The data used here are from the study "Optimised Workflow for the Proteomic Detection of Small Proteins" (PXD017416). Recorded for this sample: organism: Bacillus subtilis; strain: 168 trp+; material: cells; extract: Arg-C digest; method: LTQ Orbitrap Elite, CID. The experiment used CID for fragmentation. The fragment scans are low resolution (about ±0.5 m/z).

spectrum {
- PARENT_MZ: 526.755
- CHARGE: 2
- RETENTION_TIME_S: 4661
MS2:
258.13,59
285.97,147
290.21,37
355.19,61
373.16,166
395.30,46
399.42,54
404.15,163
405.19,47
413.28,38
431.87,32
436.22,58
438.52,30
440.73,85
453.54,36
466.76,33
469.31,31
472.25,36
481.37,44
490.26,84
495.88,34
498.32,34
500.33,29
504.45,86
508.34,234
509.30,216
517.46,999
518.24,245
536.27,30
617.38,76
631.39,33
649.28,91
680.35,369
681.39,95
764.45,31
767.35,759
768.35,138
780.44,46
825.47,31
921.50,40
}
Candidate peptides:
#1 DGLSYLNDR, 99%
Mods: none; Formula: C44H69N13O17; Monoisotopic mass: 1051.4934 Da; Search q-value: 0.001; Measured neutral mass: 1051.495 Da; Specificity: one end was not made by the enzyme
Identified fragments:
a3 258.13
b3 285.97
y2 290.21
b4-18 355.19
b4 373.16
y3 404.15
y3 isotope 405.19
y7^2+ 440.73
y8^2+ 469.31
y4-17 500.33
b5 536.27
b6-18 631.39
b6 649.28
y5 680.35
y5 isotope 681.39
y6 767.35
y6 isotope 768.35